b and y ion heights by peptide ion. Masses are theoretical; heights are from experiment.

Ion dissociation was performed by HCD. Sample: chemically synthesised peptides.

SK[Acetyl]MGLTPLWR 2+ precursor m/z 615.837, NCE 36
175.1190	13	y1
258.1448	64	b2
361.1983	5	y2
389.1853	9	b3
446.2068	2	b4
571.3351	31	y4
672.3828	19	y5
785.4669	9	y6
842.4883	74	y7
973.5288	100	y8

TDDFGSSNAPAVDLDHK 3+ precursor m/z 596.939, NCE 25
147.1128	3	y1
217.0819	63	b2
284.1717	14	y2
332.1089	72	b3
363.6927	3	y6 2+
399.1987	5	y3
447.7376	77	y8 2+
479.1772	11	b4
483.2562	10	y9 2+
512.2827	7	y4
536.1987	5	b5
540.2776	6	y10 2+
583.7936	16	y11 2+
623.2308	5	b6
627.3097	41	y5
655.8204	100	y13 2+
710.2628	3	b7
726.3781	12	y6
729.3546	46	y14 2+
786.8681	78	y15 2+
797.4152	12	y7
824.3057	10	b8
844.3815	14	y16 2+
894.4680	79	y8
895.3428	11	b9
965.5051	8	y9
1063.4327	1	b11
1079.5480	4	y10
1166.5801	3	y11

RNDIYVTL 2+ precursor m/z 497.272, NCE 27
132.1019	24	y1
233.1496	63	y2
331.6665	3	b5 2+
332.2180	2	y3
381.2007	3	b6 2+
386.1783	8	b3
431.7245	11	b7 2+
499.2623	21	b4
662.3256	71	b5
761.3940	100	b6
862.4418	26	b7

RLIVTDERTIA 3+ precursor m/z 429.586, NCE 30
203.1390	7	y2
270.1924	37	b2
292.2000	14	b5 2+
383.2765	55	b3
403.2061	3	y7 2+
460.2878	23	y4
482.3449	67	b4
492.2853	65	b8 2+
542.8091	100	b9 2+
583.3926	8	b5
589.3304	54	y5
599.3511	49	b10 2+
698.4196	50	b6
704.3574	62	y6
805.4050	23	y7
827.4622	4	b7

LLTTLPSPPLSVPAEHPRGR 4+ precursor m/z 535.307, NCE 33
130.0854	5	y3 3+
175.1190	12	y1
227.1754	21	b2
307.1667	7	y8 3+
311.6802	10	y5 2+
328.2231	4	b3
411.7201	5	y7 2+
429.2708	4	b4
439.2458	17	y12 3+
460.2465	70	y8 2+
471.5967	100	y13 3+
485.2943	4	y4
509.7807	7	y9 2+
542.3548	7	b5
553.2967	45	y10 2+
609.8387	27	y11 2+
622.3532	8	y5
658.3651	99	y12 2+
706.8915	29	y13 2+
750.4075	12	y14 2+
751.3958	2	y6
798.9339	25	y15 2+
919.4857	10	y8

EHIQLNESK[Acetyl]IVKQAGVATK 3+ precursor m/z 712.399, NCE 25
147.1128	5	y1
248.1605	5	y2
267.1088	35	b2
319.1976	2	y3
380.1928	24	b3
451.2769	3	y9 2+
508.2514	5	b4
617.8250	2	b10 2+
621.3355	6	b5
636.3877	6	y12 2+
667.3591	1	b11 2+
674.3832	4	y7
700.9090	5	y13 2+
757.9305	33	y14 2+
802.4781	7	y8
814.4725	37	y15 2+
859.4652	2	b15 2+
864.4210	2	b7
878.5018	76	y16 2+
901.5466	4	y9
908.9995	4	b16 2+
935.0438	100	y17 2+
944.5180	3	b17 2+
1014.6306	4	y10
1121.5586	2	b9
1234.6426	2	b10

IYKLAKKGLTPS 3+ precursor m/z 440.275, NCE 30
106.0499	4	y1
203.1026	100	y2
277.1547	7	b2
304.1503	4	y3
405.2496	7	b3
451.7947	2	b8 2+
457.7871	1	y9 2+
508.3368	3	b9 2+
518.3337	5	b4
521.8346	8	y10 2+
558.8606	20	b10 2+
589.3708	2	b5
602.3508	2	y6
603.3663	24	y11 2+
730.4457	1	y7
801.4828	3	y8
902.5822	2	b8
914.5670	4	y9

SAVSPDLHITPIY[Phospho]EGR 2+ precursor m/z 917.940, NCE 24
159.0764	2	b2
175.1190	4	y1
232.1404	20	y2
258.1448	10	b3
345.1768	15	b4
361.1830	5	y3
557.2566	14	b6
583.2737	10	y9 2+
604.2126	4	y4
639.8157	19	y10 2+
670.3406	13	b7
745.8556	100	y12 2+
789.3716	85	y13 2+
807.3995	33	b8
814.3495	67	y6
838.9058	29	y14 2+
915.3972	87	y7
920.4836	52	b9
1021.5313	42	b10
1028.4812	30	y8
1165.5402	35	y9
1278.6243	19	y10
1490.7040	11	y12
1577.7360	4	y13
1603.7404	3	b14

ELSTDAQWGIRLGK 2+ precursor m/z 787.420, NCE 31
147.1128	18	y1
204.1343	8	y2
243.1339	29	b2
317.2183	8	y3
473.3195	43	y4
514.8036	16	y9 2+
546.2406	5	b5
586.4035	5	y5
622.8409	18	y11 2+
643.4250	88	y6
666.3569	58	y12 2+
722.8990	16	y13 2+
829.5043	100	y7
957.5629	49	y8
1028.6000	61	y9
1143.6270	43	y10
1244.6746	24	y11
1331.7067	67	y12

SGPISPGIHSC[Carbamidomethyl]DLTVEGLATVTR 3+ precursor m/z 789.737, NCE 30
175.1190	12	y1
242.1135	32	b3
276.1666	4	y2
355.1976	14	b4
375.2350	3	y3
442.2296	11	b5
476.2827	17	y4
547.3198	36	y5
660.4039	15	y6
711.8377	5	b14 2+
717.4254	67	y7
829.9120	23	y15 2+
846.4680	82	y8
914.9647	4	y17 2+
945.5364	32	y9
963.4911	100	y18 2+
1007.0071	76	y19 2+
1046.5841	25	y10
1063.5492	9	y20 2+
1159.6681	5	y11
1434.7257	4	y13
1521.7577	5	y14

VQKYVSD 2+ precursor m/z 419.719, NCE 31
134.0448	57	y1
221.0768	100	y2
228.1343	41	b2
320.1452	5	y3
356.2292	12	b3
483.2086	6	y4
519.2925	45	b4
611.3035	96	y5
618.3610	6	b5
739.3621	35	y6

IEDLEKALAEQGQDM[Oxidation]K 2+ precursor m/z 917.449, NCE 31
147.1128	9	y1
243.1339	26	b2
294.1482	72	y2
358.1609	100	b3
409.1751	22	y3
471.2449	26	b4
537.2337	2	y4
594.2552	35	y5
600.2875	41	b5
617.8085	13	y11 2+
682.3297	7	y12 2+
722.3138	17	y6
728.3825	17	b6
738.8718	17	y13 2+
796.3853	30	y14 2+
799.4196	67	b7
851.3564	35	y7
860.9066	9	y15 2+
912.5037	46	b8
922.3935	59	y8
983.5408	30	b9
1035.4775	48	y9
1106.5146	61	y10
1112.5834	20	b10
1234.6096	33	y11
1240.6420	11	b11
1363.6522	11	y12
1425.7220	4	b13
1540.7489	17	b14

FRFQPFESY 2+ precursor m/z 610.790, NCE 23
182.0812	45	y1
269.1132	94	y2
304.1768	5	b2
338.6819	7	b5 2+
398.1558	9	y3
412.2161	7	b6 2+
451.2452	2	b3
476.7374	31	b7 2+
520.2534	39	b8 2+
545.2242	2	y4
579.3038	99	b4
642.2770	57	y5
676.3566	4	b5
823.4250	35	b6
917.4039	2	y7
952.4676	100	b7
1039.4996	35	b8